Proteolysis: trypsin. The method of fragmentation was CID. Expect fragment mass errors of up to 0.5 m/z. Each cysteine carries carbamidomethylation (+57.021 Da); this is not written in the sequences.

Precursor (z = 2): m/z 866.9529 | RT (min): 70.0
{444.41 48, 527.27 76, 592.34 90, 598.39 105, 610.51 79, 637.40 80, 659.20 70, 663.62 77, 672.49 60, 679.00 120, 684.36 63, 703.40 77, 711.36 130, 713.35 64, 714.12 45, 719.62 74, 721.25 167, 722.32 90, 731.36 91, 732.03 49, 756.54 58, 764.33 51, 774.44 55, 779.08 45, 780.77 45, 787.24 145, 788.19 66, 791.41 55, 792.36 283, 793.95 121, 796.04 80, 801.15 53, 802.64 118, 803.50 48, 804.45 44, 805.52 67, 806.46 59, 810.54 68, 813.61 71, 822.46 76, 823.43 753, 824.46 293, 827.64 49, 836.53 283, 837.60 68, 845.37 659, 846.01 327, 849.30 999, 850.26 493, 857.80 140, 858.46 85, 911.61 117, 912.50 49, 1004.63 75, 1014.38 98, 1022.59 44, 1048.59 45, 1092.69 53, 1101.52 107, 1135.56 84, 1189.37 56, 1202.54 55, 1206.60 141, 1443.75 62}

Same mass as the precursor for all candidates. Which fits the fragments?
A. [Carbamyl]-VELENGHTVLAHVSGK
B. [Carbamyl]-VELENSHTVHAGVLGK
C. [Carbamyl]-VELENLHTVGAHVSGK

Option: A; peptide: [Carbamyl]-VELENGHTVLAHVSGK. Totals of matched b and y ions: 16 for A, 7 for B and 10 for C.

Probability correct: 85%
Annotated peaks: 527.27 (y(5)), 598.39 (y(6)), 711.36 (y(7)), 810.54 (y(8)), 911.61 (y(9)), 1048.59 (y(10)), 731.36 (y(14)++), 796.04 (y(15)++), 822.46 (b(7)), 1022.59 (b(9)), 1135.56 (b(10)), 1206.60 (b(11)), 793.95 (b(15)++), 1202.54 (y(12)-NH3), 1443.75 (y(14)-H2O), 857.80 (precursor-H2O++), 912.50 (y(9) 13C)